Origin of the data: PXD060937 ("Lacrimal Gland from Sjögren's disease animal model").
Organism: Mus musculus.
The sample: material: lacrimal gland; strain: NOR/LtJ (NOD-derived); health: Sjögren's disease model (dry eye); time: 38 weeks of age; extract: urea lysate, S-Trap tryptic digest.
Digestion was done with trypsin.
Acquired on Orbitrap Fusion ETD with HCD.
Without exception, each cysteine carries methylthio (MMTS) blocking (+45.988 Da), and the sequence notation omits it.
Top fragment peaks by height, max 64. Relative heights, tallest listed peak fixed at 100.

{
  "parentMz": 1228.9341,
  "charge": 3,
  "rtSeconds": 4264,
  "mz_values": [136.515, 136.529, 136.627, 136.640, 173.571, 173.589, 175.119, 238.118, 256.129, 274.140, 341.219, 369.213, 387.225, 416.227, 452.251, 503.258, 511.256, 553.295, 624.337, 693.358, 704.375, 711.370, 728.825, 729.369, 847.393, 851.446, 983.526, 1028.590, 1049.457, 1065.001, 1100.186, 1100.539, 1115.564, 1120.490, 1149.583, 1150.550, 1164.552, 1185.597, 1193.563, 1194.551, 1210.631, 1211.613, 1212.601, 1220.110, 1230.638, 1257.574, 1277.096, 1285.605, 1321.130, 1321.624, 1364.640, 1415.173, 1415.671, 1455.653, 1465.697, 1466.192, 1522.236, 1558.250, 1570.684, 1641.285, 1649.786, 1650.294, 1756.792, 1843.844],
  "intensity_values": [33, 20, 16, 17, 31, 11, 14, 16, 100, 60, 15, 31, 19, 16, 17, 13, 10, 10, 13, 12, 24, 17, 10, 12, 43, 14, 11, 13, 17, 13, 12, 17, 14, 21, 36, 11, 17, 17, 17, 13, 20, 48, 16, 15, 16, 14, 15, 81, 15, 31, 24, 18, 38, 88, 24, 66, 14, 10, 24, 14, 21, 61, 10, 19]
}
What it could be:
1. SSVLPSALTTSAPSSAVSVVSSVDPTHASDTGGESPGSR (confidence 99%)
PTMs: none
Molecular formula: C152H250N44O62
Theoretical neutral mass: 3683.7762 Da
Explained intensity: 61%
Bonds covered: 19 of 38
Protein's organism: Mus musculus
Residues whose order the peaks leave open: S1-V3, P5-A7, P13-S14, S15-V17, S18-S21, S22-V23, P25-H27, S29-D30, T31-E34, P36-S38
Identified fragments:
* 175.12 = y1
* 256.13 = b3-H2O
* 274.14 = b3
* 369.21 = b4-H2O
* 387.23 = b4
* 416.23 = y4
* 503.26 = y5
* 553.30 = b6-H2O
* 624.34 = b7-H2O
* 847.39 = y9
* 1049.46 = y11
* 1065.00 = y22(2+)
* 1120.49 = y12
* 1193.56 = y25(2+)
* 1277.10 = y27-NH3(2+)
* 1285.61 = y27(2+)
* 1321.13 = y28(2+)
* 1321.62 = y28(2+) isotope
* 1364.64 = y29(2+)
* 1415.17 = y30(2+)
* 1415.67 = y30(2+) isotope
* 1455.65 = y15
* 1465.70 = y31(2+)
* 1466.19 = y31(2+) isotope
* 1522.24 = y32(2+)
* 1570.68 = y16
* 1641.29 = y35-NH3(2+)
* 1649.79 = y35(2+)
* 1650.29 = y35(2+) isotope
* 1756.79 = y18